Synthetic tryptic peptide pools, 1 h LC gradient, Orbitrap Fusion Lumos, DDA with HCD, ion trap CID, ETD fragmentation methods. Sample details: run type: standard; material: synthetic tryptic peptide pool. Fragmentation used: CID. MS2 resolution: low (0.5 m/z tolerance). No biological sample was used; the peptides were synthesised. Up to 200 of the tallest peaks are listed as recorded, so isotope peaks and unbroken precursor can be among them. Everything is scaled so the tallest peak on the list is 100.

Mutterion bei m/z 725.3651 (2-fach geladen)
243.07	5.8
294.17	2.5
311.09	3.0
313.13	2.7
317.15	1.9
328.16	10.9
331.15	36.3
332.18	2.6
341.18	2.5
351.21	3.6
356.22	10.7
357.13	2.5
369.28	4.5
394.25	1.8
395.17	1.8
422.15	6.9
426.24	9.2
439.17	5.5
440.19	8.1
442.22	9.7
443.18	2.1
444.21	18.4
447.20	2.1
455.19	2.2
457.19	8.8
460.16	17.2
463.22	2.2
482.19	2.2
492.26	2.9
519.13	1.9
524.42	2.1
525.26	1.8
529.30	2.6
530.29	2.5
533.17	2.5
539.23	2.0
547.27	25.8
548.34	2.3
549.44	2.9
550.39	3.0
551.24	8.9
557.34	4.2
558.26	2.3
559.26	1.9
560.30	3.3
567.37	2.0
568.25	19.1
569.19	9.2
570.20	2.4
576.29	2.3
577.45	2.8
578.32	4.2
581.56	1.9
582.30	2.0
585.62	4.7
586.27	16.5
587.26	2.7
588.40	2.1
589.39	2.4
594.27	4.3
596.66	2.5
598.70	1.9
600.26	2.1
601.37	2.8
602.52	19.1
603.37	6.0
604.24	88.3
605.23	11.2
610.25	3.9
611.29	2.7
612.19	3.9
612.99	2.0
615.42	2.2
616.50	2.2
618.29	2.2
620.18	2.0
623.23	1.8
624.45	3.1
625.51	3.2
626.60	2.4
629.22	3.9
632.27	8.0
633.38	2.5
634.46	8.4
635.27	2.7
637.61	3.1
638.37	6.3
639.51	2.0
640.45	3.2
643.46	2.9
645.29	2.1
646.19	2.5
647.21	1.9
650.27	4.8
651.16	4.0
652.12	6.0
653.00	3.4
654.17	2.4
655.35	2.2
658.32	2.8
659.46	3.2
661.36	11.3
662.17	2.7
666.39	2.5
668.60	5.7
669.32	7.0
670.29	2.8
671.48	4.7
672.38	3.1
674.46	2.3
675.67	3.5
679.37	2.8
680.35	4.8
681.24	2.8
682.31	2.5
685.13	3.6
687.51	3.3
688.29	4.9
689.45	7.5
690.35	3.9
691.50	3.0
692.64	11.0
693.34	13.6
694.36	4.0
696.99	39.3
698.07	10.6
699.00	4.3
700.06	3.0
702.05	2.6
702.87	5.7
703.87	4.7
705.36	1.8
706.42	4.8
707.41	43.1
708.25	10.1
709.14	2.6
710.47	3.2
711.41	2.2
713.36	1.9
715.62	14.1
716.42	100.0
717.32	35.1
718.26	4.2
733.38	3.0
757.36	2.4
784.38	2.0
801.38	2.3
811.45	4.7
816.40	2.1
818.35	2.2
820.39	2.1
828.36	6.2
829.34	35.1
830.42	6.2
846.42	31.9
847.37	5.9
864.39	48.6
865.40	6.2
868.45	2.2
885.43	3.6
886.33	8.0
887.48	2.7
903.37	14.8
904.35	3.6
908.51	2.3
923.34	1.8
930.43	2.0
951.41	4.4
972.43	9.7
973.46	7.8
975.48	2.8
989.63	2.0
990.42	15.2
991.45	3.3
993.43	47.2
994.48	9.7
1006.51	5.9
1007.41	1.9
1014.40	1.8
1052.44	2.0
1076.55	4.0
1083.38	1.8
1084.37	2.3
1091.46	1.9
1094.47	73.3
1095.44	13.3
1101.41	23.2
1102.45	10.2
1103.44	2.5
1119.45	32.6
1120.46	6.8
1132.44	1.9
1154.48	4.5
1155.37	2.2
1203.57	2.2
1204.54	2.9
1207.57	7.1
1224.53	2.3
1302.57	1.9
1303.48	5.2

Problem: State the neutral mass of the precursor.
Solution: M = (m/z − 1.00728) × 2 = 1448.716 Da.

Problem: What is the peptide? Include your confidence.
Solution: QNLTEFIGSEPSK
Assignment confidence: very strong
Alternative assignments: none close

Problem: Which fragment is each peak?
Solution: 331.15 y3, 460.16 y4, 547.27 y5, 604.24 y6, 717.32 y7, 864.39 y8, 993.43 y9, 1094.47 y10, 1207.57 y11, 661.36 y12++, 243.07 b2, 356.22 b3, 457.19 b4, 586.27 b5, 733.38 b6, 846.42 b7, 903.37 b8, 990.42 b9, 1119.45 b10, 313.13 y3-H2O, 442.22 y4-H2O, 439.17 b4-H2O, 440.19 b4-NH3, 568.25 b5-H2O, 828.36 b7-H2O, 829.34 b7-NH3, 885.43 b8-H2O, 972.43 b9-H2O, 1101.41 b10-H2O, 328.16 a3, 716.42 precursor-H2O++, 357.13 b3 isotope, 548.34 y5 isotope, 605.23 y6 isotope, 718.26 y7 isotope, 830.42 b7-NH3 isotope, 865.40 y8 isotope, 904.35 b8 isotope, 991.45 b9 isotope, 994.48 y9 isotope, 1095.44 y10 isotope, 1120.46 b10 isotope

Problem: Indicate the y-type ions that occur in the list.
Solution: y3, y4, y5, y6, y7, y8, y9, y10, y11 and y12.